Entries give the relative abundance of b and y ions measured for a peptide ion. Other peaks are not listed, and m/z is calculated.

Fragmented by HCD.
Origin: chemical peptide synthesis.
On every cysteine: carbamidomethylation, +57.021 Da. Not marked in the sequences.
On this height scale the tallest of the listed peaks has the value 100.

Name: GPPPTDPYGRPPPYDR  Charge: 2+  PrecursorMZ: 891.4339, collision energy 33
155.081,"12" b2+;
175.119,"25" y1+;
252.134,"4" b3+;
290.146,"1" y2+;
349.187,"1" b4+;
453.209,"1" y3+;
550.262,"1" y4+;
565.262,"8" b6+;
609.307,"100" y10++;
647.315,"1" y5+;
666.820,"1" y11++;
744.367,"19" y6+;
765.870,"1" y13++;
804.378,"1" b15++;
814.397,"6" y14++;
825.378,"1" b8+;
862.923,"2" y15++;
900.469,"1" y7+;
1038.500,"8" b10+;
1217.606,"6" y10+;
1530.734,"1" y13+;
1607.749,"10" b15+;
1627.786,"1" y14+

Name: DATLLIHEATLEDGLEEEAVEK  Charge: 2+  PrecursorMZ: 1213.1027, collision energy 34
147.113,"35" y1+;
187.071,"26" b2+;
276.155,"35" y2+;
288.119,"77" b3+;
375.224,"39" y3+;
401.203,"100" b4+;
446.261,"55" y4+;
514.287,"90" b5+;
575.304,"18" y5+;
627.371,"16" b6+;
704.346,"25" y6+;
764.430,"37" b7+;
833.389,"24" y7+;
893.473,"48" b8+;
964.510,"48" b9+;
1003.494,"35" y9+;
1065.557,"16" b10+;
1118.521,"23" y10+;
1178.642,"16" b11+;
1247.564,"12" y11+;
1307.684,"26" b12+;
1422.711,"16" b13+;
1461.696,"22" y13+;
1479.733,"25" b14+;
1532.733,"28" y14+;
1592.817,"11" b15+;
1661.775,"23" y15+;
1721.859,"15" b16+;
1798.834,"23" y16+

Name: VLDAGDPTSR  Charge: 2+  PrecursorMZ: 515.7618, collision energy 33
175.119,"15" y1+;
213.160,"19" b2+;
262.151,"1" y2+;
288.143,"1" y5++;
328.187,"14" b3+;
352.172,"1" y7++;
363.199,"1" y3+;
399.224,"1" b4+;
456.245,"1" b5+;
460.251,"100" y4+;
466.228,"1" y9++;
571.272,"1" b6+;
575.278,"4" y5+;
632.300,"21" y6+;
703.337,"34" y7+;
818.364,"99" y8+;
931.448,"15" y9+

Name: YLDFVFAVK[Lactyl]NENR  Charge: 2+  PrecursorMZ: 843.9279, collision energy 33
175.119,"22" y1+;
277.155,"19" b2+;
289.162,"8" y2+;
392.182,"44" b3+;
418.204,"4" y3+;
532.247,"11" y4+;
539.250,"9" b4+;
732.363,"27" y5+;
831.432,"37" y6+;
902.469,"52" y7+;
1049.537,"100" y8+;
1148.606,"34" y9+;
1295.674,"19" y10+;
1410.701,"28" y11+

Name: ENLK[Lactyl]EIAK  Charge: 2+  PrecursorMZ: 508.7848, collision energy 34
147.113,"100" y1+;
218.150,"63" y2+;
244.093,"20" b2+;
331.234,"24" y3+;
387.242,"9" y6++;
435.732,"16" b7++;
460.277,"50" y4+;
660.393,"67" y5+;
773.477,"31" y6+;
799.420,"8" b6+

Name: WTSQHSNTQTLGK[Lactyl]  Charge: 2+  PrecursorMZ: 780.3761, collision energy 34
110.071,"7" Imm-H;
219.134,"42" y1+;
276.155,"100" y2+;
389.239,"20" y3+;
490.287,"5" y4+;
640.284,"6" b5+;
727.316,"6" b6+;
942.406,"6" b8+;
1070.465,"10" b9+;
1171.513,"6" b10+;
1284.597,"4" b11+;
1341.618,"5" b12+

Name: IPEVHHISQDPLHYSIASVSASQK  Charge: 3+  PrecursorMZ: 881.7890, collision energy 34
147.113,"40" y1+;
181.605,"9" y3++;
211.144,"22" b2+;
275.171,"21" y2+;
340.187,"30" b3+;
362.203,"58" y3+;
433.241,"30" y4+;
439.255,"19" b4+;
520.273,"64" y5+;
521.277,"12" b9++;
576.314,"24" b5+;
578.791,"18" b10++;
619.341,"15" y6+;
627.317,"16" b11++;
639.328,"52" y12++;
706.373,"37" y7+;
713.373,"52" b6+;
744.396,"31" y14++;
752.389,"24" b13++;
777.410,"43" y8+;
826.457,"26" b7+;
833.920,"13" b14++;
877.436,"16" b15++;
890.494,"28" y9+;
909.455,"16" y17++;
965.997,"17" y18++;
969.497,"15" b17++;
977.526,"100" y10+;
1034.526,"25" y19++;
1041.548,"12" b9+;
1103.056,"9" y20++;
1140.589,"100" y11+;
1141.582,"67" b21++;
1156.575,"94" b10+;
1253.627,"23" b11+;
1277.648,"23" y12+;
1366.711,"56" b12+;
1487.785,"12" y14+;
1503.770,"8" b13+

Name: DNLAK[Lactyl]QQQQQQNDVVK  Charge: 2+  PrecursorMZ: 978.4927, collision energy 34
147.113,"26" y1+;
230.077,"100" b2+;
246.181,"18" y2+;
343.161,"53" b3+;
414.198,"27" b4+;
830.437,"24" y7+;
958.495,"20" y8+;
1214.612,"22" y10+

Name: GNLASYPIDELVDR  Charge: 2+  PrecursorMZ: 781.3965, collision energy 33
172.072,"33" b2+;
175.119,"22" y1+;
285.156,"25" b3+;
290.146,"12" y2+;
356.193,"4" b4+;
389.214,"3" y3+;
443.225,"2" b5+;
478.756,"6" y8++;
502.298,"5" y4+;
560.288,"2" y9++;
606.288,"2" b6+;
631.341,"17" y5+;
746.368,"7" y6+;
859.452,"5" y7+;
956.505,"100" y8+;
1119.568,"24" y9+;
1206.600,"46" y10+;
1277.637,"24" y11+;
1390.721,"2" y12+

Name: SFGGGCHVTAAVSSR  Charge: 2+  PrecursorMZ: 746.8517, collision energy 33
175.119,"9" y1+;
235.108,"7" b2+;
262.151,"6" y2+;
292.129,"4" b3+;
349.151,"2" b4+;
349.183,"21" y3+;
406.172,"3" b5+;
448.251,"12" y4+;
464.254,"16" y9++;
519.289,"22" y5+;
544.269,"6" y10++;
572.780,"6" y11++;
590.326,"24" y6+;
601.291,"13" y12++;
629.802,"45" y13++;
691.373,"100" y7+;
703.262,"24" b7+;
703.336,"12" y14++;
790.442,"55" y8+;
802.330,"13" b8+;
903.378,"5" b9+;
927.501,"34" y9+;
974.415,"4" b10+;
1045.452,"5" b11+;
1087.531,"8" y10+;
1144.520,"8" b12+;
1144.553,"8" y11+;
1201.574,"7" y12+;
1258.596,"22" y13+